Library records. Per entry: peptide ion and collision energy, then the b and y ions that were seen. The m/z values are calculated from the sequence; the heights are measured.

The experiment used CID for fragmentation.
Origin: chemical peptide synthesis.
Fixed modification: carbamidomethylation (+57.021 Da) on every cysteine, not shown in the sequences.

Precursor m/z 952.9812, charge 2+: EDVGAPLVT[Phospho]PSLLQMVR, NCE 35
405.228/2 = y3+, 472.204/8 = b5+, 533.286/4 = y4+, 562.780/2 = y9++, 569.257/2 = b6+,
612.315/3 = y10++, 646.370/7 = y5+, 668.857/16 = y11++, 682.341/6 = b7+, 717.383/100 = y12++,
752.901/7 = y13++, 759.455/2 = y6+, 781.409/24 = b8+, 830.946/9 = y15++, 846.487/7 = y7+,
888.460/2 = y16++, 943.539/24 = y8+, 1124.553/26 = y9+, 1146.508/1 = b11+, 1223.622/13 = y10+,
1259.592/2 = b12+, 1336.706/4 = y11+, 1372.676/1 = b13+, 1433.759/25 = y12+, 1561.817/1 = y14+,
1730.844/2 = b16+

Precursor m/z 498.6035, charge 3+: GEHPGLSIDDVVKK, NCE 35
147.113/2 = y1+, 187.071/7 = b2+, 237.176/4 = y4++, 275.208/4 = y2+, 294.689/13 = y5++,
296.148/3 = b6++, 324.130/25 = b3+, 339.664/6 = b7++, 352.203/15 = y6++, 374.276/14 = y3+,
396.206/7 = b8++, 408.745/18 = y7++, 421.183/2 = b4+, 452.261/15 = y8++, 453.719/10 = b9++,
473.345/14 = y4+, 478.204/4 = b5+, 511.233/3 = b10++, 537.314/9 = y10++, 560.767/4 = b11++,
585.840/100 = y11++, 588.372/21 = y5+, 591.289/18 = b6+, 610.301/2 = b12++, 654.370/64 = y12++,
674.349/3 = b13++, 678.321/25 = b7+, 703.398/51 = y6+, 791.405/4 = b8+, 816.483/7 = y7+,
903.515/3 = y8+, 906.432/6 = b9+, 1016.599/1 = y9+, 1021.458/3 = b10+, 1073.620/3 = y10+,
1120.527/2 = b11+, 1219.595/4 = b12+

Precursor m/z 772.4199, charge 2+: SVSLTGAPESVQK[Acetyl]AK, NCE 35
388.255/2 = y3+, 488.271/3 = b5+, 516.314/5 = y4+, 579.312/2 = y11++, 615.382/1 = y5+,
616.330/12 = b7+, 635.854/3 = y12++, 679.370/11 = y13++, 702.414/3 = y6+, 831.457/1 = y7+,
842.425/2 = b9+, 928.510/100 = y8+, 929.457/15 = b10+, 999.547/11 = y9+, 1028.526/2 = b11+,
1056.568/25 = y10+, 1156.584/1 = b12+, 1157.616/14 = y11+, 1326.690/2 = b13+, 1397.727/3 = b14+

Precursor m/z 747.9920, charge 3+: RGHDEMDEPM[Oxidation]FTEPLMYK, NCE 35
233.611/1 = b4++, 298.133/2 = b5++, 310.176/8 = y2+, 351.189/2 = b3+, 363.653/3 = b6++,
421.167/22 = b7++, 441.217/5 = y3+, 466.216/7 = b4+, 485.688/16 = b8++, 514.760/1 = y8++,
534.214/11 = b9++, 554.301/1 = y4+, 588.277/3 = y9++, 595.258/7 = b5+, 607.732/24 = b10++,
636.804/100 = y10++, 651.353/27 = y5+, 681.266/22 = b11++, 701.325/6 = y11++, 726.299/14 = b6+,
731.790/15 = b12++, 780.396/15 = y6+, 796.311/20 = b13++, 824.359/4 = y13++, 841.326/20 = b7+,
881.444/24 = y7+, 888.880/2 = y14++, 901.380/9 = b15++, 946.394/2 = y15++, 966.900/25 = b16++,
970.368/87 = b8+, 1014.923/2 = y16++, 1028.512/22 = y8+, 1048.432/15 = b17++, 1175.547/5 = y9+,
1214.457/2 = b10+, 1272.600/11 = y10+

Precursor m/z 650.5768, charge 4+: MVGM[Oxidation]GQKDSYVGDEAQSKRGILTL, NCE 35
231.116/2 = b2+, 475.707/1 = b9++, 496.279/4 = y14+++, 543.835/5 = y10++, 550.633/1 = y15+++,
557.239/4 = b10++, 606.773/9 = b11++, 608.356/5 = y11++, 617.986/4 = y17+++, 620.253/3 = b6+,
635.284/3 = b12++, 665.870/2 = y12++, 694.381/40 = y13++, 695.323/9 = b19+++, 722.378/6 = y20+++,
743.915/13 = y14++, 748.348/1 = b7+, 771.390/2 = y21+++, 790.397/100 = y22+++, 800.535/2 = y7+,
823.402/26 = b23+++, 825.446/8 = y15++, 868.963/4 = y16++, 926.476/3 = y17++, 1113.470/2 = b10+

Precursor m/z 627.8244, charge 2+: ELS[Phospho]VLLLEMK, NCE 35
243.134/100 = b2+, 278.153/25 = y2+, 373.728/2 = y6++, 407.196/93 = y3+, 410.132/6 = b3+,
423.262/2 = y7++, 506.761/27 = y8++, 520.280/93 = y4+, 563.303/9 = y9++, 622.285/1 = b5+,
633.364/20 = y5+, 735.369/3 = b6+, 746.448/59 = y6+, 845.516/6 = y7+, 848.453/5 = b7+,
977.495/3 = b8+, 1012.515/57 = y8+, 1108.536/8 = b9+

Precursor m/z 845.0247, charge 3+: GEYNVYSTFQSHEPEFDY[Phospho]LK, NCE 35
447.686/1 = y6++, 464.178/1 = b4+, 503.227/2 = y3+, 563.246/10 = b5+, 618.253/1 = y4+,
629.263/2 = y9++, 672.779/4 = y10++, 707.307/1 = b12++, 726.309/3 = b6+, 736.808/2 = y11++,
765.322/2 = y5+, 771.828/4 = b13++, 810.343/9 = y12++, 813.341/5 = b7+, 820.355/2 = b14++,
860.866/5 = y13++, 884.876/1 = b15++, 904.382/26 = y14++, 914.389/2 = b8+, 985.914/100 = y15++,
991.417/10 = y7+, 1015.924/1 = b17++, 1035.448/14 = y16++, 1061.457/1 = b9+, 1092.470/18 = y17++,
1120.460/1 = y8+, 1137.439/1 = b18++, 1174.001/10 = y18++, 1189.516/1 = b10+, 1193.981/2 = b19++,
1542.650/1 = b13+

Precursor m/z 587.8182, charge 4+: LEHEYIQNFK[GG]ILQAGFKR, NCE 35
175.119/1 = y1+, 243.134/7 = b2+, 254.156/2 = y4++, 289.674/3 = y5++, 303.214/2 = y2+,
311.527/1 = y8+++, 336.653/3 = b5++, 353.703/4 = y6++, 380.193/16 = b3+, 393.195/5 = b6++,
410.245/18 = y7++, 441.263/32 = y10+++, 450.282/5 = y3+, 457.224/15 = b7++, 466.787/52 = y8++,
479.277/19 = y11+++, 507.304/19 = y4+, 509.235/10 = b4+, 510.596/11 = b11+++, 514.246/9 = b8++,
521.963/4 = y12+++, 548.291/6 = b12+++, 559.658/100 = y13+++, 578.341/22 = y5+, 614.012/13 = y14+++,
614.656/7 = b14+++, 633.664/3 = b15+++, 657.027/9 = y15+++, 661.391/50 = y10++, 672.299/22 = b5+,
682.686/2 = b16+++, 702.713/35 = y16+++, 706.399/12 = y6+, 708.849/8 = b10++, 718.412/52 = y11++,
725.385/2 = b17+++, 745.727/12 = y17+++, 765.391/15 = b11++, 782.441/12 = y12++, 785.383/26 = b6+,
819.484/14 = y7+, 821.933/6 = b12++, 838.983/1 = y13++, 885.962/2 = b13++, 913.441/11 = b7+,
920.515/4 = y14++, 932.568/5 = y8+, 985.036/1 = y15++, 1027.484/6 = b8+, 1174.705/3 = y9+

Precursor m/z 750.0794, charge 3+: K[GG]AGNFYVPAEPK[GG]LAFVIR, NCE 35
288.203/2 = y2+, 314.182/4 = b2+, 371.204/2 = b3+, 387.271/4 = y3+, 398.193/1 = b6++,
447.727/1 = b7++, 480.803/2 = y7++, 485.247/3 = b4+, 496.253/3 = b8++, 529.329/93 = y8++,
531.772/2 = b9++, 534.340/10 = y4+, 593.851/4 = y9++, 596.293/2 = b10++, 605.377/13 = y5+,
629.369/1 = y10++, 632.315/9 = b5+, 644.820/3 = b11++, 677.896/100 = y11++, 718.461/16 = y6+,
727.430/11 = y12++, 765.889/1 = b12++, 795.378/13 = b6+, 808.962/3 = y13++, 822.431/2 = b13++,
857.949/4 = b14++, 882.496/5 = y14++, 894.447/70 = b7+, 931.483/3 = b15++, 939.517/3 = y15++,
960.599/5 = y7+, 968.028/14 = y16++, 981.018/2 = b16++, 991.500/1 = b8+, 1003.547/4 = y17++,
1037.560/2 = b17++, 1057.652/36 = y8+, 1062.537/8 = b9+, 1186.694/5 = y9+, 1191.579/25 = b10+,
1257.731/2 = y10+, 1354.784/13 = y11+

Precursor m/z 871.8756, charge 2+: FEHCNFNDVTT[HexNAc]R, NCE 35
414.177/12 = b3+, 454.720/2 = y6++, 574.208/7 = b4+, 580.294/12 = y3+, 632.756/100 = b10++,
679.362/17 = y4+, 688.251/7 = b5+, 733.820/83 = y10++, 794.389/5 = y5+, 835.319/21 = b6+,
908.432/12 = y6+, 949.362/6 = b7+, 1055.500/5 = y7+, 1064.389/30 = b8+, 1163.458/18 = b9+,
1169.543/11 = y8+, 1264.505/4 = b10+, 1329.574/11 = y9+, 1466.633/1 = y10+

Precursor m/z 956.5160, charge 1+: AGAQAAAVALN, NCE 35
470.236/4 = b6+, 487.287/1 = y5+, 541.273/7 = b7+, 558.325/1 = y6+, 629.362/1 = y7+,
640.341/38 = b8+, 711.378/44 = b9+, 824.462/100 = b10+

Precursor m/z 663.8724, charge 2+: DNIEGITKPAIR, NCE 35
230.077/16 = b2+, 288.203/2 = y2+, 343.161/9 = b3+, 359.240/3 = y3+, 428.274/13 = y8++,
456.293/51 = y4+, 472.204/6 = b4+, 484.756/2 = b9++, 492.795/18 = y9++, 520.275/1 = b10++,
529.225/8 = b5+, 549.338/15 = y10++, 576.817/3 = b11++, 584.388/22 = y5+, 606.359/37 = y11++,
642.309/100 = b6+, 685.436/55 = y6+, 743.357/6 = b7+, 798.520/12 = y7+, 855.541/49 = y8+,
871.452/3 = b8+, 968.505/2 = b9+, 984.584/26 = y9+, 1097.668/2 = y10+, 1152.626/3 = b11+